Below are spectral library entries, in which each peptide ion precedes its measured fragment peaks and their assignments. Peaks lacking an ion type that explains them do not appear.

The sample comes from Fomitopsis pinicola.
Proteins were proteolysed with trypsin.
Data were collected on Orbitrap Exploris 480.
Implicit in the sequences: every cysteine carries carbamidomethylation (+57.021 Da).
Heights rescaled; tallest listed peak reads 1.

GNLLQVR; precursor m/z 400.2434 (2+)
155.045 | 0.158 <b2-17>
172.071 | 0.857 <b2>
175.119 | 0.587 <y1>
274.188 | 0.234 <y2>
385.219 | 0.227 <y3-17>
402.247 | 1.000 <y3>
515.328 | 0.723 <y4>
628.415 | 0.396 <y5>
Confidence: 0.98